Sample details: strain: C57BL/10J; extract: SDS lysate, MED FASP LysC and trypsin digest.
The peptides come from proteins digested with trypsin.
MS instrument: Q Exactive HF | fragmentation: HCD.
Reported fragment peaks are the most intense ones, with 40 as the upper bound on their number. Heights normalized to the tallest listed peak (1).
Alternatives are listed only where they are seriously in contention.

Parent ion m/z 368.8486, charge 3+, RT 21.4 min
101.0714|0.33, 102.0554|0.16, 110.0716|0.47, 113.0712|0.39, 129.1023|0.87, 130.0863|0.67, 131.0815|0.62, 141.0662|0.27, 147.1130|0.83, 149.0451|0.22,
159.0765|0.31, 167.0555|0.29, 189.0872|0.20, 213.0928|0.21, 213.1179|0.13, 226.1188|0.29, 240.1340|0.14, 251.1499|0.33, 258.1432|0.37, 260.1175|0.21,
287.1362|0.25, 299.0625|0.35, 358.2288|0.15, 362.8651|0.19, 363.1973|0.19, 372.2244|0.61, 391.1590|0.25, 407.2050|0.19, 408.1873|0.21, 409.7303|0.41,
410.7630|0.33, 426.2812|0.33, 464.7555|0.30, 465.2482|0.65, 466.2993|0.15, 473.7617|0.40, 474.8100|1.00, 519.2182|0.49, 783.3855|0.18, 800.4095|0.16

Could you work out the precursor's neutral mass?
First m/z − 1.00728, then × 3: 1103.524 Da.

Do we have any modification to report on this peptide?
No, nothing to report.

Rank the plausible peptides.
CRMQVDPQK [99%]

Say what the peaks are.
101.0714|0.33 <Imm-Q>, 102.0554|0.16 <?>, 110.0716|0.47 <?>, 113.0712|0.39 <?>, 129.1023|0.87 <y1-H2O>, 130.0863|0.67 <y1-NH3>, 131.0815|0.62 <?>, 141.0662|0.27 <?>, 147.1130|0.83 <y1>, 149.0451|0.22 <?>,
159.0765|0.31 <?>, 167.0555|0.29 <?>, 189.0872|0.20 <?>, 213.0928|0.21 <?>, 213.1179|0.13 <?>, 226.1188|0.29 <?>, 240.1340|0.14 <?>, 251.1499|0.33 <?>, 258.1432|0.37 <y2-NH3>, 260.1175|0.21 <b2>,
287.1362|0.25 <?>, 299.0625|0.35 <?>, 358.2288|0.15 <?>, 362.8651|0.19 <?>, 363.1973|0.19 <?>, 372.2244|0.61 <y3>, 391.1590|0.25 <b3>, 407.2050|0.19 <?>, 408.1873|0.21 <?>, 409.7303|0.41 <?>,
410.7630|0.33 <?>, 426.2812|0.33 <?>, 464.7555|0.30 <?>, 465.2482|0.65 <?>, 466.2993|0.15 <?>, 473.7617|0.40 <?>, 474.8100|1.00 <?>, 519.2182|0.49 <b4>, 783.3855|0.18 <?>, 800.4095|0.16 <?>

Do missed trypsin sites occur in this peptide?
1 altogether: after R2.

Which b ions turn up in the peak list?
b2, b3 and b4.

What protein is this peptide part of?
Solute carrier family 25 member 3 (Slc25a3, Q8VEM8), residues 86 to 94.